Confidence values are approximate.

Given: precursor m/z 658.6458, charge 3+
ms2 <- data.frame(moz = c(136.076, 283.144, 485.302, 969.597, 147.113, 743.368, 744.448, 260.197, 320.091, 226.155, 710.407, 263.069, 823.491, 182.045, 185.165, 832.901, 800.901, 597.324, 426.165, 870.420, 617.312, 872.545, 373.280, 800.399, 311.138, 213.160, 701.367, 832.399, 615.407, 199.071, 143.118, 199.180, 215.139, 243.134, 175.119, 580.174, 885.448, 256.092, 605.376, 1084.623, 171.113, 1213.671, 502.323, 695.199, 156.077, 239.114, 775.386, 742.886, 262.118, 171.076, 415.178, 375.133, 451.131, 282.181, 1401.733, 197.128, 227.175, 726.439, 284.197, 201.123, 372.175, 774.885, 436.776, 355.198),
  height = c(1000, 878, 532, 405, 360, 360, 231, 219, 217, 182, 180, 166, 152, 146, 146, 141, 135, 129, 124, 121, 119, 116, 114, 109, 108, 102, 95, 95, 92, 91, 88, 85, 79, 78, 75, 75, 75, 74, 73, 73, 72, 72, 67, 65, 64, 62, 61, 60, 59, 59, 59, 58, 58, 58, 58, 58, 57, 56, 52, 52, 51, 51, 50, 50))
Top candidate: FYDM[+15.9949]GMEDPKELELLK
Confidence in the match: 95%
Formula: C88H136N18O29S2 | Precursor error: -0.3 ppm | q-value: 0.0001 | From protein: Pyrophosphate--fructose 6-phosphate 1-phosphotransferase (pfp, L7VQ55) | Location: 55-70 | Protein's organism: Thermoclostridium stercorarium | Precursor neutral mass: 1972.916 Da | Order taken from the database: F1-Y2, G5-M6
Fragment ions: 147.11 is y1; 260.20 is y2; 373.28 is y3; 502.32 is y4; 615.41 is y5; 744.45 is y6; 872.55 is y7; 436.78 is y7^2+; 969.60 is y8; 485.30 is y8^2+; 1084.62 is y9; 1213.67 is y10; 1401.73 is y12; 701.37 is y12^2+; 774.89 is y13^2+; 832.40 is y14^2+; 311.14 is b2; 426.17 is b3; 726.44 is y6-H2O; 742.89 is y13-CH4SO^2+; 800.40 is y14-CH4SO^2+; 283.14 is a2; 199.18 is internal-LL-CO; 215.14 is internal-EL-CO; 226.16 is internal-PK; 227.18 is internal-LL; 243.13 is internal-EL; 263.07 is internal-DM[+15.9949]; 320.09 is internal-DM[+15.9949]G; 355.20 is internal-PKE; 372.18 is internal-ELE; 451.13 is internal-DM[+15.9949]GM; 597.32 is internal-PKELE; 710.41 is internal-PKELEL; 136.08 is immonium Y; 775.39 is y13^2+ isotope; 800.90 is y14-CH4SO^2+ isotope; 832.90 is y14^2+ isotope

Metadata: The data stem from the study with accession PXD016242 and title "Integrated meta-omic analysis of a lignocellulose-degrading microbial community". A cellulose-degrading, methane-producing microbial consortium (SEM1b) enriched from a biogas reactor was grown on spruce cellulose and sampled over its life cycle at eight time points in triplicate flasks. Metaproteomics, with metatranscriptomics and metabolomics, was used to estimate absolute protein and RNA levels and protein-to-RNA ratios per population over time. Conditions of this sample: organism: SEM1b microbial consortium (Ruminiclostridium thermocellum, Coprothermobacter proteolyticus, Methanothermobacter thermautotrophicus and others); material: cells from culture; medium: spruce cellulose medium; time: 13 h. The enzyme used for digestion was trypsin. The instrument was Q Exactive, and the fragmentation method was HCD.